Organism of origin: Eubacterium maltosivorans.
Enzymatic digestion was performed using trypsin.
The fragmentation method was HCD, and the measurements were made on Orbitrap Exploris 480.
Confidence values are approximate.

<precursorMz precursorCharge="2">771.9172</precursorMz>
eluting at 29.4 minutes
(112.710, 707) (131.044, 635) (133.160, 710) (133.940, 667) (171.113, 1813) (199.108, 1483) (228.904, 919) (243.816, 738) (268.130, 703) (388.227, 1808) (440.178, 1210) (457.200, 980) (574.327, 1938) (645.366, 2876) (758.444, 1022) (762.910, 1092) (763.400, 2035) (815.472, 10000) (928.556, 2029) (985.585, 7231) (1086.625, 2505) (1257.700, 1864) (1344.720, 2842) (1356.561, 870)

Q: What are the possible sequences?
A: PTSGNTGIGLASVAAAR, probability 99%

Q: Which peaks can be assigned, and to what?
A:
  388.227 y4
  574.327 y6
  645.366 y7
  758.444 y8
  815.472 y9
  928.556 y10
  985.585 y11
  1086.625 y12
  1257.700 y14
  1344.720 y15
  199.108 b2
  457.200 b5
  268.130 b3-18
  440.178 b5-17
  171.113 a2
  762.910 precursor-18(2+)
  763.400 precursor-17(2+)

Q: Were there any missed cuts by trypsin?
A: Zero missed sites.